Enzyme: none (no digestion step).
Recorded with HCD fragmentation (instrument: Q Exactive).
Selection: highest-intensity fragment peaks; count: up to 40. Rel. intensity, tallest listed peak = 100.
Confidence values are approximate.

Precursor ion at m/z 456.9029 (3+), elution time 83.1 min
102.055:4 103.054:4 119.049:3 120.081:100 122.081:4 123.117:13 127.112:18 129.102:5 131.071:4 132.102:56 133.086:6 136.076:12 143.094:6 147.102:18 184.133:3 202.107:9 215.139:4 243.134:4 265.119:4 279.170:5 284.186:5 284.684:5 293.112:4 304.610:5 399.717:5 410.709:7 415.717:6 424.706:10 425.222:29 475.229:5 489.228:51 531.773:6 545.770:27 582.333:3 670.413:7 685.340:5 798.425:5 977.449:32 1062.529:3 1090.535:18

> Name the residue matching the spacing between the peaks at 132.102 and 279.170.
Observed 147.068, residue mass 147.068, matched to phenylalanine (F).

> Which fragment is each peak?
132.10 (y1 +L), 279.17 (y2 +F), 293.11 (b2 +YE), 424.71 (b6++), 977.45 (b7 +E), 489.23 (b7++), 1090.54 (b8 +L), 545.77 (b8++), 265.12 (a2), 215.14 (int(EL-CO)), 243.13 (int(EL)), 102.06 (imm E), 120.08 (imm F), 136.08 (imm Y)

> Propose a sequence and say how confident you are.
YEHRYVELFL - confident